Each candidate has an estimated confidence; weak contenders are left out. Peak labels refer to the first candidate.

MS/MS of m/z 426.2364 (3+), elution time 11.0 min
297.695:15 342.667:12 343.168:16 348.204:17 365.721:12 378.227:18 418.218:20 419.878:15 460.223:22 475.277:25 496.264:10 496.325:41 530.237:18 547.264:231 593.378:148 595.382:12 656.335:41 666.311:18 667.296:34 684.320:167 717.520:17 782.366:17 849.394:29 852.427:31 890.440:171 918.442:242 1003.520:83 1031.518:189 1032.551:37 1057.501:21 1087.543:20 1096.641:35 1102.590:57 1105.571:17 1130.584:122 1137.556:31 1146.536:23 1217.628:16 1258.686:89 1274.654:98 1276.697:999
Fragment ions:
b5²⁺ 342.667
int(PHI) 348.204
y6²⁺ 365.721
y4 496.325
b4-NH3 530.237
b4 547.264
y5 593.378
a5 656.335
b5-H2O 666.311
b5-NH3 667.296
b5 684.320
a7 890.440
b7 918.442
a8 1003.520
b8 1031.518
y9-H2O 1102.590
b9 1130.584
prec 1276.697
Assignment: RQFDHPHIVK (0.99)
Molecular formula: C58H89N19O14
Theoretical neutral mass: 1275.6836 Da
Error: +2.9 ppm
Intensity explained: 80%
Backbone bonds with an ion: 6 of 9
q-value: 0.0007

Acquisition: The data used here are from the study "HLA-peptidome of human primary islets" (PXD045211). The sample under study is from Homo sapiens. The sample: material: pancreatic islets; clinical group: non-diabetic donor; treatment: none (untreated); extract: HLA class I-bound peptides (W6/32 immunoprecipitation). No protease step here; the peptides were measured undigested. Spectra from timsTOF SCP.